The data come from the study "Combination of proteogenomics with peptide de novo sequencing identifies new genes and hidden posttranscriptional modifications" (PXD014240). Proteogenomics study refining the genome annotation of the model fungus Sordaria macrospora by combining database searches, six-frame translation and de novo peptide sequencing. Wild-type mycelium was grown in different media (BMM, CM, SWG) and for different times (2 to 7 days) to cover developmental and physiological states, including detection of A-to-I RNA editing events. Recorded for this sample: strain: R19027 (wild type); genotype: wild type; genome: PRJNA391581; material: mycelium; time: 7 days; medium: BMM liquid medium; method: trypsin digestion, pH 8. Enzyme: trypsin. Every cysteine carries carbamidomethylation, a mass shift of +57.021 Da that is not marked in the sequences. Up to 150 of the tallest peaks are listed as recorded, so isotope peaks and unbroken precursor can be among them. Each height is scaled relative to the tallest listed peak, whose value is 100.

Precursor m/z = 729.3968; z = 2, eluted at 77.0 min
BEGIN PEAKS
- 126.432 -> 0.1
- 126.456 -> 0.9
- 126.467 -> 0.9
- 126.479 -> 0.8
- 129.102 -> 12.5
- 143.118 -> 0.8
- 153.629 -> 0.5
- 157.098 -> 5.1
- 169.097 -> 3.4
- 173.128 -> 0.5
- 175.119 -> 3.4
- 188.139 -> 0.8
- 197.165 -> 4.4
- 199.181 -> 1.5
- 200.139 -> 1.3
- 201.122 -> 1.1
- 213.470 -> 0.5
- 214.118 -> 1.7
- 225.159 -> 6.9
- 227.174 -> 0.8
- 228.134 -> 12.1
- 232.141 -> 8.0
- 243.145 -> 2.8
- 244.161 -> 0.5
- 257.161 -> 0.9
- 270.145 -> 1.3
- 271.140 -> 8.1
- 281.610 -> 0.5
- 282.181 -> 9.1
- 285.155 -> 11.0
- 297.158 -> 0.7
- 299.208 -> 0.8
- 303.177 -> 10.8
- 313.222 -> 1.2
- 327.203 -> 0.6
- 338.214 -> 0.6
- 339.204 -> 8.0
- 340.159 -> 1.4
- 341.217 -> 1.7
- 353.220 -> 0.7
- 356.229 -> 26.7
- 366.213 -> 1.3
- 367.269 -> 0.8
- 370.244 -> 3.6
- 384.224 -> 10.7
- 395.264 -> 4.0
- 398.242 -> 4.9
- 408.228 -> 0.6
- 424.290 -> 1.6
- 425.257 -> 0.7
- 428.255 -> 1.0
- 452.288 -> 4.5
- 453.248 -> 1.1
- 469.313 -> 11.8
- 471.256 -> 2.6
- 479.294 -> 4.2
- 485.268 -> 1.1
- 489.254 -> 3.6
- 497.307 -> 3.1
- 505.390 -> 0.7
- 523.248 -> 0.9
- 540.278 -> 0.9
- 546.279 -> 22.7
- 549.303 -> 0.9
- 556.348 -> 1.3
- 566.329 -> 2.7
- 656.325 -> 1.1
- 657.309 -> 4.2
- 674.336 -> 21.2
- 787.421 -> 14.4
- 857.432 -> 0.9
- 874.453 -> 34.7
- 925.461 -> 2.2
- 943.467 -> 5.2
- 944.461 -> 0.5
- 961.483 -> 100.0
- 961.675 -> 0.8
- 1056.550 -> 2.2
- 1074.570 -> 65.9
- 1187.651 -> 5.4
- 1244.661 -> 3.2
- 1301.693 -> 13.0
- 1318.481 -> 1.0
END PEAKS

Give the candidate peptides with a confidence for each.
GVGGLLSSLQGWAGR
Chance of being right: 99%

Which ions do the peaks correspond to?
175.119: y1 | 232.141: y2 | 303.177: y3 | 489.254: y4 | 546.279: y5 | 674.336: y6 | 787.421: y7 | 874.453: y8 | 961.483: y9 | 1074.570: y10 | 1187.651: y11 | 1301.693: y13 | 157.098: b2 | 214.118: b3 | 271.140: b4 | 384.224: b5 | 497.307: b6 | 657.309: y6-NH3 | 857.432: y8-NH3 | 943.467: y9-H2O | 1056.550: y10-H2O | 366.213: b5-H2O | 479.294: b6-H2O | 566.329: b7-H2O | 129.102: a2 | 243.145: a4 | 356.229: a5 | 469.313: a6 | 173.128: internal-LS-CO | 199.181: internal-LL-CO | 201.122: internal-LS | 227.174: internal-LL | 228.134: internal-GGL | 327.203: internal-VGGL | 341.217: internal-GGLL

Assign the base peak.
At m/z 961.483 the ion is y9, which denotes the last 9 residues (SSLQGWAGR), charge 1+.

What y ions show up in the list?
y1, y2, y3, y4, y5, y6, y7, y8, y9, y10, y11 and y13.

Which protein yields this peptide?
PCI domain-containing protein (SMACR_01611, A0A8S8ZZ57), residues 190 to 204.